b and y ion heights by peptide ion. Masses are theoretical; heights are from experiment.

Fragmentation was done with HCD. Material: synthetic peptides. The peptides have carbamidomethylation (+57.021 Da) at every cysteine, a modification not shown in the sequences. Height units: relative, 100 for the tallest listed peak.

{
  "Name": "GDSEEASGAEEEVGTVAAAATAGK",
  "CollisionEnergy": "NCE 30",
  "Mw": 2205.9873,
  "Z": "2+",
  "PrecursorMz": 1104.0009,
  "moz": [147.113, 173.056, 204.134, 260.088, 275.171, 376.219, 389.130, 447.256, 518.173, 518.293, 589.210, 589.330, 660.367, 676.242, 733.263, 759.436, 804.301, 860.484, 917.505, 933.343, 1016.573, 1062.386, 1145.616, 1191.428, 1274.659, 1290.497, 1403.701, 1474.738, 1531.760, 1618.792, 1689.829, 1818.872],
  "rel_int": [5, 4, 29, 17, 30, 58, 12, 58, 15, 60, 22, 50, 75, 14, 10, 25, 17, 16, 100, 8, 41, 6, 31, 6, 34, 4, 33, 13, 33, 30, 12, 2],
  "label": ["y1", "b2", "y2", "b3", "y3", "y4", "b4", "y5", "b5", "y6", "b6", "y7", "y8", "b7", "b8", "y9", "b9", "y10", "y11", "b10", "y12", "b11", "y13", "b12", "y14", "b13", "y15", "y16", "y17", "y18", "y19", "y20"]
}

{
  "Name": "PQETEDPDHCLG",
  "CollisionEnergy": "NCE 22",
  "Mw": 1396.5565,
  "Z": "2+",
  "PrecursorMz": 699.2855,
  "moz": [189.123, 226.119, 349.154, 355.161, 456.209, 486.213, 525.212, 585.251, 605.227, 650.759, 661.770, 698.293, 700.278, 813.320, 912.358, 942.362, 1043.410, 1049.417, 1172.452, 1300.511],
  "rel_int": [1, 41, 13, 20, 7, 14, 4, 17, 59, 11, 96, 100, 99, 18, 8, 8, 16, 14, 34, 2],
  "label": ["y2", "b2", "y3", "b3", "b4", "y4", "b9++", "b5", "b10++", "y11++", "b11++", "y6", "b6", "y7", "b8", "y8", "y9", "b9", "y10", "y11"]
}

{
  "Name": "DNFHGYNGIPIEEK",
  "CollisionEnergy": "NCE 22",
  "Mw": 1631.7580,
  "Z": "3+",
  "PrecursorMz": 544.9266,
  "moz": [147.113, 230.077, 276.155, 308.171, 405.198, 424.670, 453.180, 509.723, 518.282, 615.335, 628.817, 702.351, 734.289, 759.373, 785.440, 848.332, 905.354, 1018.438],
  "rel_int": [3, 2, 1, 32, 2, 1, 12, 5, 1, 100, 1, 4, 2, 1, 1, 2, 41, 9],
  "label": ["y1", "b2", "y2", "y5++", "y3", "b7++", "b8++", "b9++", "y4", "y5", "y11++", "y12++", "b6", "y13++", "y7", "b7", "b8", "b9"]
}

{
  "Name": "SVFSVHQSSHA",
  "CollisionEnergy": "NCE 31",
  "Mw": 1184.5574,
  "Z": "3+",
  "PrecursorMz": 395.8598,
  "moz": [187.108, 227.114, 314.146, 333.651, 383.186, 401.178, 426.702, 500.236, 529.237, 666.295, 765.364, 852.396],
  "rel_int": [34, 38, 13, 100, 13, 25, 31, 32, 29, 48, 8, 5],
  "label": ["b2", "y2", "y3", "y6++", "y7++", "y4", "y8++", "y9++", "y5", "y6", "y7", "y8"]
}

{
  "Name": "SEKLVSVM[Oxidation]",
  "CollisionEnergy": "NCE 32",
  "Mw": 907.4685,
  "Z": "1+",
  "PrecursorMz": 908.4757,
  "moz": [166.053, 217.082, 265.122, 345.177, 352.154, 451.222, 458.261, 557.329, 564.306, 644.361, 692.401, 743.430],
  "rel_int": [22, 6, 14, 28, 11, 13, 100, 70, 5, 28, 9, 17],
  "label": ["y1", "b2", "y2", "b3", "y3", "y4", "b4", "b5", "y5", "b6", "y6", "b7"]
}

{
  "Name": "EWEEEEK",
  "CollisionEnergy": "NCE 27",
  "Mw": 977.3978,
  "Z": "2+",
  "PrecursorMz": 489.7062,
  "moz": [147.113, 276.155, 316.129, 332.145, 405.198, 425.185, 445.172, 534.241, 574.214, 663.283, 703.257, 849.362],
  "rel_int": [13, 23, 4, 2, 24, 5, 1, 63, 1, 100, 1, 4],
  "label": ["y1", "y2", "b2", "y5++", "y3", "y6++", "b3", "y4", "b4", "y5", "b5", "y6"]
}

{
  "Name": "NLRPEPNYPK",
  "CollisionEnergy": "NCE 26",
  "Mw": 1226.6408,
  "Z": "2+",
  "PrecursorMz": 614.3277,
  "moz": [147.113, 228.134, 244.166, 384.235, 407.229, 411.217, 492.749, 500.764, 521.272, 541.275, 557.306, 610.331, 618.325, 707.383, 821.426, 844.420, 984.490, 1000.521],
  "rel_int": [7, 3, 100, 11, 12, 5, 10, 3, 1, 3, 2, 33, 23, 1, 28, 12, 88, 2],
  "label": ["y1", "b2", "y2", "b3", "y3", "b7++", "b8++", "y8++", "y4", "b9++", "y9++", "b5", "y5", "b6", "b7", "y7", "b8", "y8"]
}

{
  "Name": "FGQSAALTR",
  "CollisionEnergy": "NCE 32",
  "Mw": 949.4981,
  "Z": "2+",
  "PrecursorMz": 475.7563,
  "moz": [175.119, 205.097, 230.648, 266.166, 276.167, 309.682, 333.156, 373.711, 389.251, 420.188, 460.288, 491.225, 531.325, 618.357, 746.416, 803.437],
  "rel_int": [12, 22, 1, 1, 16, 1, 13, 2, 22, 2, 37, 1, 40, 100, 21, 51],
  "label": ["y1", "b2", "y4++", "y5++", "y2", "y6++", "b3", "y7++", "y3", "b4", "y4", "b5", "y5", "y6", "y7", "y8"]
}

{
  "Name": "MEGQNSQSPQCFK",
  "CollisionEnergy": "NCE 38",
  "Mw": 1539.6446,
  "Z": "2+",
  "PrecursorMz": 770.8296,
  "moz": [147.113, 261.090, 294.181, 318.112, 446.170, 454.212, 560.213, 582.270, 647.245, 679.323, 766.355, 862.336, 894.414, 981.446, 1095.489, 1280.569],
  "rel_int": [14, 44, 18, 12, 5, 59, 3, 8, 2, 100, 52, 1, 6, 19, 16, 5],
  "label": ["y1", "b2", "y2", "b3", "b4", "y3", "b5", "y4", "b6", "y5", "y6", "b8", "y7", "y8", "y9", "y11"]
}

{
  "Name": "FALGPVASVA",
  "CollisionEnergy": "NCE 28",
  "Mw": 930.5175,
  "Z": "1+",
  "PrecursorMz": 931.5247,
  "moz": [189.123, 219.113, 332.197, 347.193, 389.218, 486.271, 543.314, 585.340, 600.335, 656.377, 713.419, 743.409, 784.456, 842.477],
  "rel_int": [3, 11, 8, 8, 22, 12, 100, 71, 53, 83, 37, 39, 4, 24],
  "label": ["y2", "b2", "b3", "y4", "b4", "b5", "y6", "b6", "y7", "b7", "y8", "b8", "y9", "b9"]
}

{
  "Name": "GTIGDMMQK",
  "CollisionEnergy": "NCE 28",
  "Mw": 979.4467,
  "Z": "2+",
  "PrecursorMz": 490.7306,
  "moz": [147.113, 159.076, 272.160, 275.171, 329.182, 406.212, 411.696, 537.252, 652.279, 709.301, 822.385],
  "rel_int": [13, 11, 1, 7, 1, 6, 16, 11, 12, 100, 33],
  "label": ["y1", "b2", "b3", "y2", "b4", "y3", "y7++", "y4", "y5", "y6", "y7"]
}

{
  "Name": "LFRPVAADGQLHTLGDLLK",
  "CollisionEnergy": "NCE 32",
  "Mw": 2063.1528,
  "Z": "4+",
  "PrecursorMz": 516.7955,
  "moz": [147.113, 209.134, 257.660, 260.197, 261.160, 307.195, 342.713, 373.281, 378.232, 417.261, 448.764, 488.308, 505.306, 514.314, 545.329, 569.335, 597.846, 602.007, 613.382, 651.030, 655.359, 658.413, 684.419, 690.878, 703.881, 726.396, 755.456, 759.461, 824.457, 846.447, 870.483, 896.520, 902.989, 1009.604, 1055.563],
  "rel_int": [49, 5, 4, 18, 6, 9, 19, 20, 5, 21, 17, 7, 9, 3, 13, 2, 58, 26, 52, 100, 61, 18, 65, 50, 5, 21, 6, 37, 8, 25, 2, 34, 6, 8, 9],
  "label": ["y1", "b3++", "b4++", "y2", "b2", "b5++", "b6++", "y3", "b7++", "b3", "y8++", "y4", "y9++", "b4", "y5", "y10++", "y11++", "y17+++", "b5", "y18+++", "y12++", "y6", "b6", "y13++", "b13++", "y14++", "b7", "y7", "y16++", "b16++", "b8", "y8", "b17++", "y9", "b10"]
}

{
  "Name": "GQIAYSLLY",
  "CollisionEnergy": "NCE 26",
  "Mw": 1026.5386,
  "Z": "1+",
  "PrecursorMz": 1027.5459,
  "moz": [186.087, 295.165, 299.171, 370.208, 408.249, 495.281, 533.272, 620.304, 658.345, 729.382, 733.388, 842.466, 846.472],
  "rel_int": [15, 13, 34, 44, 4, 4, 42, 46, 16, 5, 100, 4, 68],
  "label": ["b2", "y2", "b3", "b4", "y3", "y4", "b5", "b6", "y5", "y6", "b7", "y7", "b8"]
}